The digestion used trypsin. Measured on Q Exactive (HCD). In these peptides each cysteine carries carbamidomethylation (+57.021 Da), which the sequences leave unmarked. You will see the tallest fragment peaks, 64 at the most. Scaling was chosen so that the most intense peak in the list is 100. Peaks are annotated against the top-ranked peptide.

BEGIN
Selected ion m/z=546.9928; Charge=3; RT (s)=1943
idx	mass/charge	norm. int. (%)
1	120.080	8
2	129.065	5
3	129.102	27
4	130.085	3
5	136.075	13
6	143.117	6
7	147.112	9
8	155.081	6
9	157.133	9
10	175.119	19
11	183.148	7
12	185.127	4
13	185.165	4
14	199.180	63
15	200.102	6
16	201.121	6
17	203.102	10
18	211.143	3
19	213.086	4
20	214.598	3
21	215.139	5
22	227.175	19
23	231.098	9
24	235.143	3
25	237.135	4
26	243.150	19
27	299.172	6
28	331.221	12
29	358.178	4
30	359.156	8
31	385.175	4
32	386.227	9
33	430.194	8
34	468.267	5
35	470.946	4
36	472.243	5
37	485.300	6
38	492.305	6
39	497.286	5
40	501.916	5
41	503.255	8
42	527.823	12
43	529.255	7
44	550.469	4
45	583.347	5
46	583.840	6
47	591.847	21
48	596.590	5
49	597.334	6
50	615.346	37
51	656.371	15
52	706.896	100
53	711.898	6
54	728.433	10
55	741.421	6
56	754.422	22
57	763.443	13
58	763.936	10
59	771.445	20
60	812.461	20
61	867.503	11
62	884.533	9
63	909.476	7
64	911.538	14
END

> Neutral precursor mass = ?
By the relation M = (m/z − 1.00728) × 3, M is 1637.957 Da.

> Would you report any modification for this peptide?
Nope.

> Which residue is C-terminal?
Arginine, i.e. R.

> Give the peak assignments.
175.119 y1, 331.221 y2, 771.445 y6, 386.227 y6++, 884.533 y7, 492.305 y8++, 527.823 y9++, 591.847 y10++, 706.896 y12++, 763.443 y13++, 227.175 b2, 754.422 y6-NH3, 867.503 y7-NH3, 199.180 a2, 183.148 int IP-CO, 200.102 int QA, 203.102 int TE-CO, 211.143 int IP, 213.086 int TE-H2O, 215.139 int IT, 231.098 int TE, 299.172 int QAV, 359.156 int TEQ, 430.194 int TEQA, 472.243 int ITEQ, 597.334 int PLTER

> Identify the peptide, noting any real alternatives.
- IITEQAVIPLTERR (very high)

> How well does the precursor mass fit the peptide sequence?
A theoretical m/z of 546.9894 puts the error at +6.2 ppm.